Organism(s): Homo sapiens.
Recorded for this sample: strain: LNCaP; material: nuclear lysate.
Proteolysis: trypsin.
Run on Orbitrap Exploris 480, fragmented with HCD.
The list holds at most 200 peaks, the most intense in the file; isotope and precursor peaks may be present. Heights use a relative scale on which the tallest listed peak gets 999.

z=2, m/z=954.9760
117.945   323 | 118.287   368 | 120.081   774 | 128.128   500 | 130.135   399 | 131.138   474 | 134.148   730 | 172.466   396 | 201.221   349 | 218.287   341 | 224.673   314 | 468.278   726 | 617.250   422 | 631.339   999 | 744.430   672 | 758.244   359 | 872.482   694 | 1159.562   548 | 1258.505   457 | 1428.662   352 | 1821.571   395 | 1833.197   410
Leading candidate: [+304.2071]-YYLQDGDLDVVFAS, probability 85%
Error: -5.4 ppm
Matched intensity: 59%
Cleavages seen: 5 of 13
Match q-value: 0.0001
Species: Homo sapiens
Specificity: one end was not made by the enzyme
Order not fixed by the main ion series: D5-D7, L8-S14
Ion assignments: 120.081 is F immonium, 128.128 is reporter ion, 130.135 is reporter ion, 131.138 is reporter ion, 134.148 is reporter ion, 468.278 is b1, 631.339 is b2, 744.430 is b3, 872.482 is b4, 1159.562 is b7